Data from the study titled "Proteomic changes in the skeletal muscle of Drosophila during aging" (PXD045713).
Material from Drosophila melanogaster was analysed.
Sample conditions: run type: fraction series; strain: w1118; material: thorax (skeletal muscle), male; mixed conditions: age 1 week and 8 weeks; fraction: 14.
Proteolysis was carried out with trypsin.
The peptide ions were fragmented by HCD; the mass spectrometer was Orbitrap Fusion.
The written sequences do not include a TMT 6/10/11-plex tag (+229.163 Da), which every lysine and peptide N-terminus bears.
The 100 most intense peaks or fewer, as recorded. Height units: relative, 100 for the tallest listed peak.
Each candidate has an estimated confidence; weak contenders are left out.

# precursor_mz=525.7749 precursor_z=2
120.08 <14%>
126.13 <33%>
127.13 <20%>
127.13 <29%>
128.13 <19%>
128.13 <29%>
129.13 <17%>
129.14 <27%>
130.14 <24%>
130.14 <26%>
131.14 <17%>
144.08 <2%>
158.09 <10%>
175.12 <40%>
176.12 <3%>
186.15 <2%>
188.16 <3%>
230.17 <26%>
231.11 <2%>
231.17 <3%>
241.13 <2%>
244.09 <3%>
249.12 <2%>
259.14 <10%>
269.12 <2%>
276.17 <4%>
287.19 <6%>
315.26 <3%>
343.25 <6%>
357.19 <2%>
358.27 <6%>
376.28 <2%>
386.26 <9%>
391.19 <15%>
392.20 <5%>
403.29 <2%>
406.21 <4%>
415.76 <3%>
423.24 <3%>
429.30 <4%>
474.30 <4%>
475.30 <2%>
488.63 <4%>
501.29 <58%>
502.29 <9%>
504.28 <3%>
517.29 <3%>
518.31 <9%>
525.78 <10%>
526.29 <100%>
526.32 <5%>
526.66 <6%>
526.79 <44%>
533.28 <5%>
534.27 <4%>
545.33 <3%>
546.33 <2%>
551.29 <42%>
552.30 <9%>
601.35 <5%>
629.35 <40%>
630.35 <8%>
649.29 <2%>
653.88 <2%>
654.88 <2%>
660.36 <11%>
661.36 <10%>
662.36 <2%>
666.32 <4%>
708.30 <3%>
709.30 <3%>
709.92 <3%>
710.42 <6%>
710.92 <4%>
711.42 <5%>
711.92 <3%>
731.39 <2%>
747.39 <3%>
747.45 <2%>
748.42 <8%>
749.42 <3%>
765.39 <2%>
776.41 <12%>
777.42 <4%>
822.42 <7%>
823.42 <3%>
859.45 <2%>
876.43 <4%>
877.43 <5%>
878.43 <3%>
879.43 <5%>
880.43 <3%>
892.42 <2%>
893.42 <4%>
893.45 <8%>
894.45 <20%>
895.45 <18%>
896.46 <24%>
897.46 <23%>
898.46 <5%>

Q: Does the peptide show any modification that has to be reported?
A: Nope.

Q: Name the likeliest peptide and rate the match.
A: LMADSER, secure

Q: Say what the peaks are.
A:
ion	m/z
reporter	126.13
reporter	127.13
reporter	127.13
reporter	128.13
reporter	128.13
reporter	129.13
reporter	129.14
reporter	130.14
reporter	130.14
reporter	131.14
y1-NH3+	158.09
y1+	175.12
y1+ isotope	176.12
cleaved tag	230.17
cleaved tag isotope	231.17
a1+	315.26
b1+	343.25
y3+	391.19
y3+ isotope	392.20
b2+	474.30
b2+ isotope	475.30
parent++	525.78
b3+	545.33
b3+ isotope	546.33
b4+	660.36
b4+ isotope	661.36
b4+ 2nd isotope	662.36
y6+	708.30
b5+	747.39
b6+	876.43
b6+ isotope	877.43
b6+ 2nd isotope	878.43

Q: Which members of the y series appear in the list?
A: y1, y3 and y6.

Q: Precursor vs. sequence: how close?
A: The m/z calculates to 525.7762, so the error is -2.5 ppm.

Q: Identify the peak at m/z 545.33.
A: m/z 545.33 is due to b3+, that is, the first 3 residues (LMA), charge 1+.

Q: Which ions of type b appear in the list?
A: b1, b2, b3, b4, b5 and b6.